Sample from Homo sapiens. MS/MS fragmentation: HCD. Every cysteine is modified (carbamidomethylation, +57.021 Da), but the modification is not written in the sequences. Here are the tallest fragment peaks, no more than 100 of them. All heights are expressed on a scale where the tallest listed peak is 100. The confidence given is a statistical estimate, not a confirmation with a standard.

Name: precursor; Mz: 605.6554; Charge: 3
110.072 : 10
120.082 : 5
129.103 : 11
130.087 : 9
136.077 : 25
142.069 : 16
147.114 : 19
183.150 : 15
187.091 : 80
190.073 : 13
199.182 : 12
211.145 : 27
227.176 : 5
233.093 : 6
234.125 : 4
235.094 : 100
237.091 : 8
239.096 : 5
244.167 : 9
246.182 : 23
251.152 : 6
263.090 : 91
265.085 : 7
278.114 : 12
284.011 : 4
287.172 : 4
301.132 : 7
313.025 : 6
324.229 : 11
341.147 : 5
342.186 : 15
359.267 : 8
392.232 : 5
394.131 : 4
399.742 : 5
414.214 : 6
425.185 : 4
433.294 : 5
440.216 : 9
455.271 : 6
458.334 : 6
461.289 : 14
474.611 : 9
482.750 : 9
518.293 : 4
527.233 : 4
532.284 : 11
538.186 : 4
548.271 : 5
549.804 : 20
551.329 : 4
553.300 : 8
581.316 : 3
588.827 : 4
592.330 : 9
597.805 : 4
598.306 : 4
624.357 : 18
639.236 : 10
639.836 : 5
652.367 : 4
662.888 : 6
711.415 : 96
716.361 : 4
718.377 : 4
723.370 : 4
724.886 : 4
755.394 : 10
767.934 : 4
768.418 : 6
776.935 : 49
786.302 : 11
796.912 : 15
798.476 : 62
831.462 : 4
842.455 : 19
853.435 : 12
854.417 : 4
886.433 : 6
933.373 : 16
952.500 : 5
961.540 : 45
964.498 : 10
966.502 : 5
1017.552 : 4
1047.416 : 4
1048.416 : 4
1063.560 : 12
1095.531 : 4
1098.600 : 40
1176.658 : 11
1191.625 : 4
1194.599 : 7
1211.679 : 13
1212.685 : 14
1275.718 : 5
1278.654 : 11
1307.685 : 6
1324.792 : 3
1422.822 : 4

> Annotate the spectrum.
110.072 -> H immonium; 129.103 -> y1-H2O; 130.087 -> y1-NH3; 136.077 -> Y immonium; 147.114 -> y1; 183.150 -> int. PI-CO; 199.182 -> int. II-CO; 211.145 -> int. PI; 227.176 -> int. II; 235.094 -> a2; 246.182 -> y2; 251.152 -> int. IH; 263.090 -> b2; 301.132 -> int. HY; 324.229 -> int. PII; 341.147 -> int. PNE; 342.186 -> int. MPI; 359.267 -> y3; 394.131 -> b3; 399.742 -> y7++; 414.214 -> int. IHY; 440.216 -> int. PNEV; 455.271 -> int. MPII; 458.334 -> y4; 461.289 -> int. PIIH; 474.611 -> y12+++; 518.293 -> y13+++; 549.804 -> y9++; 553.300 -> int. PNEVI; 624.357 -> int. PIIHY; 652.367 -> int. PNEVIV; 662.888 -> y11++; 711.415 -> y12++; 767.934 -> y13-H2O++; 768.418 -> y13-NH3++; 776.935 -> y13++; 798.476 -> y7; 842.455 -> y14++; 854.417 -> b7; 961.540 -> y8; 1098.600 -> y9; 1211.679 -> y10; 1212.685 -> y10 iso1

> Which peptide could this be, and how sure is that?
MMMPIIHYPNEVIVK (99%)